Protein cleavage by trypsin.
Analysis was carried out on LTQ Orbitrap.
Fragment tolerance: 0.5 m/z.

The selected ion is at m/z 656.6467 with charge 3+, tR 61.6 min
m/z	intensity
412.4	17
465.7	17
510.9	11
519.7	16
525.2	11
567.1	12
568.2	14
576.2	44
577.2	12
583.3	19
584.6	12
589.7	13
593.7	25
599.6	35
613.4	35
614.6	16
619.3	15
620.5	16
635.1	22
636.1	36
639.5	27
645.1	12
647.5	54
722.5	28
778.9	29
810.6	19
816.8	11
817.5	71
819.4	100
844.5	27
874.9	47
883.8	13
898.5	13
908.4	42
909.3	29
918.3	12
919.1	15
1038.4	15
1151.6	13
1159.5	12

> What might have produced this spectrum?
MAQPAHASDEIYEIMQK(+6.02) - 99%

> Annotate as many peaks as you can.
y3+ at 412.4 | b10-H2O++ at 510.9 | b10++ at 519.7 | y4+ at 525.2 | b11++ at 576.2 | y15+++ at 589.7 | y16+++ at 613.4 | b6-NH3+ at 619.3 | b6+ at 636.1 | b13++ at 722.5 | b14++ at 778.9 | y6+ at 817.5 | y14++ at 819.4 | b15++ at 844.5 | y15++ at 883.8 | b16++ at 908.4 | y16++ at 919.1 | b10+ at 1038.4 | b11+ at 1151.6

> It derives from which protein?
Platelet-derived growth factor receptor beta (Pdgfrb, P05622), residues 922 to 938.

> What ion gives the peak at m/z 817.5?
Ion y6+ is the peak at m/z 817.5: the last 6 residues (YEIMQK), charge 1+.

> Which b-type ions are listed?
b6, b10, b11, b13, b14, b15 and b16.

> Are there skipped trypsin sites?
No.